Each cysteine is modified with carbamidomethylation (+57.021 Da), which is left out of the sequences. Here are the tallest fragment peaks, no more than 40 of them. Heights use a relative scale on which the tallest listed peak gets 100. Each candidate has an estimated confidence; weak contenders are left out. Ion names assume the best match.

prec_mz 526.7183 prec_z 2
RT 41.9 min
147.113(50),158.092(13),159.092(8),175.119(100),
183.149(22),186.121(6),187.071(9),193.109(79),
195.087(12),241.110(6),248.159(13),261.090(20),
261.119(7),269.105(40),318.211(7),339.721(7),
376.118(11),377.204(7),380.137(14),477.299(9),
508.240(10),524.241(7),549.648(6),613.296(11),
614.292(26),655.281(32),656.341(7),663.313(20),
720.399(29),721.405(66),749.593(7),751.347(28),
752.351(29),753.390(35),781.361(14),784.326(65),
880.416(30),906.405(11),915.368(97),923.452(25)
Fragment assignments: 175.119 [y1 +R], 524.241 [y4 +YAD], 655.281 [y5 +M], 784.326 [y6 +E], 915.368 [y7 +M], 269.105 [b2 +HM], 158.092 [y1-17], 380.137 [b3-18], 241.110 [a2]
Sequence: HMEMYADR
Est. probability: 99%
PTMs: none | Precursor mass error: +0.5 ppm | Share of listed intensity explained: 38% | Bonds covered: 5 of 7 | From protein: Acetyl-CoA carboxylase 1 (ACACA, Q13085) | Protein positions: 2104-2111 | Taxon: Homo sapiens | Precursor neutral mass: 1051.422 Da | Order not fixed by the main ion series: Y5-D7

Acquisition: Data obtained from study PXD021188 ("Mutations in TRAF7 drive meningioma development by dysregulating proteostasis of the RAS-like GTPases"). Sample organism: Homo sapiens. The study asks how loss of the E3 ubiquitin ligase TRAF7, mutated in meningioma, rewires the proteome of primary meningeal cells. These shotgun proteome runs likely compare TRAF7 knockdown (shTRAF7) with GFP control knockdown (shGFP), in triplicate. Sample details: material: primary meningeal cells; extract: tryptic digest, total proteome. Proteins were digested with trypsin. Instrument used: Q Exactive HF.